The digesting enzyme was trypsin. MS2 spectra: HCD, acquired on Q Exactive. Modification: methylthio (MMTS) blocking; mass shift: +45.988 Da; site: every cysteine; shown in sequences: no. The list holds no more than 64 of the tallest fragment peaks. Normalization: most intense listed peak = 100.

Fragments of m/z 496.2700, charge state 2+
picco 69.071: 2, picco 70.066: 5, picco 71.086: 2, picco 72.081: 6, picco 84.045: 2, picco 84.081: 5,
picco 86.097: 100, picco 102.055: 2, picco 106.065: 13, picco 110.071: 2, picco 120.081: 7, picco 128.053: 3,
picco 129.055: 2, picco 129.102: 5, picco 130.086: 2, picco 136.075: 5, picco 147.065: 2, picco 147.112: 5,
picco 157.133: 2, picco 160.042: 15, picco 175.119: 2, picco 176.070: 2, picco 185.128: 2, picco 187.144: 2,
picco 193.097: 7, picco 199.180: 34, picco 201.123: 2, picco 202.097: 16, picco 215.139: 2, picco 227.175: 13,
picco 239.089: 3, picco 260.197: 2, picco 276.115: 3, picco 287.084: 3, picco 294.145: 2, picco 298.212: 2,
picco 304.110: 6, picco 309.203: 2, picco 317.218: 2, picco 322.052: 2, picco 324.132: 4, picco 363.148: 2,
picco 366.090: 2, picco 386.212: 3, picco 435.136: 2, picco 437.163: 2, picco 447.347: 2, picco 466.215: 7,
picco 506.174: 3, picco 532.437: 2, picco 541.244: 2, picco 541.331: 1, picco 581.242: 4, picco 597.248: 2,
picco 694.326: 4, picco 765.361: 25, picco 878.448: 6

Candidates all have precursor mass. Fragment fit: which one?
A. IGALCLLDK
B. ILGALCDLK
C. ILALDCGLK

C
Ion types: b and y; matched: 2 for A, 5 for B and 10 for C.

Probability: 99%
Peak labels: imm L/I (86.097); a2 (199.180); y7 (765.361); b2 (227.175); y4 (466.215); y8 (878.448); y1 (147.112); imm K-NH3 (84.081); y1-H2O (129.102); y6 (694.326); y5 (581.242); LA internal (185.128); LA-CO internal (157.133); y1-NH3 (130.086); y3 (317.218); y2 (260.197); DCG internal (322.052); LDCG internal (435.136); b3 (298.212)